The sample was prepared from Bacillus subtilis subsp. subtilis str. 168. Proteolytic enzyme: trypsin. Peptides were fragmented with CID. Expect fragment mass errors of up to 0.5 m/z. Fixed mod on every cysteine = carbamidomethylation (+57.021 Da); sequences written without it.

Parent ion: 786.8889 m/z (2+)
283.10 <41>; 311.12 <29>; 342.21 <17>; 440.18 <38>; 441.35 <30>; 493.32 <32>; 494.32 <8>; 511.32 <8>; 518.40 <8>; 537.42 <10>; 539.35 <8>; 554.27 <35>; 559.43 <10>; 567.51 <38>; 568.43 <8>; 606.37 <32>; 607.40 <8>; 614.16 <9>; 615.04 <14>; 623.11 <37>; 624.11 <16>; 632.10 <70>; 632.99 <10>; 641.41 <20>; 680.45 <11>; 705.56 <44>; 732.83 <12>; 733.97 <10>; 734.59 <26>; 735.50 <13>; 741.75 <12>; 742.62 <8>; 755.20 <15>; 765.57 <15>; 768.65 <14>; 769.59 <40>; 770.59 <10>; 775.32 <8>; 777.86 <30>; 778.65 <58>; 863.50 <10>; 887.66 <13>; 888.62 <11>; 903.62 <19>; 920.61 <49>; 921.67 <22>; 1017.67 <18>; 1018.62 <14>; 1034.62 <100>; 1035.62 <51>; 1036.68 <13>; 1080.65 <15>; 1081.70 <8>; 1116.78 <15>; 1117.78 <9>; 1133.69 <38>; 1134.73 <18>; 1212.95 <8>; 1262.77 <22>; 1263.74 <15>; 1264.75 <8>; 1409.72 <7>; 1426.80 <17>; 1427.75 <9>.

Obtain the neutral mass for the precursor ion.
1571.763 Da, calculated as (m/z − 1.00728) × 2.

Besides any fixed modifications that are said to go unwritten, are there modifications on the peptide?
No modification to report.

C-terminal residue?
Lysine, K.

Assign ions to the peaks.
a2 (283.10) | b2 (311.12) | b3 (440.18) | y4 (493.32) | y4 13C (494.32) | a4 (511.32) | b4 (539.35) | y10²⁺ (567.51) | y5 (606.37) | y5 13C (607.40) | y11²⁺ (632.10) | y12²⁺ (705.56) | y6 (734.59) | y6 13C (735.50) | precursor-H2O²⁺ (777.86) | y7 (863.50) | y8 (920.61) | y8 13C (921.67) | y9 (1034.62) | y9 13C (1035.62) | b9 (1080.65) | b9 13C (1081.70) | y10 (1133.69) | y10 13C (1134.73) | y11 (1262.77) | y11 13C (1263.74) | b12 (1426.80) | b12 13C (1427.75)

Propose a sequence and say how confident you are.
YFEVNGEKICSVK - very strong

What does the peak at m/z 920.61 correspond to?
The annotation at m/z 920.61 is y8, which stands for the last 8 residues (GEKICSVK), charge 1+.

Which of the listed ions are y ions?
y4, y5, y6, y7, y8, y9, y10, y11 and y12.

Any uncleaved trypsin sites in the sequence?
Missed after K8; count 1.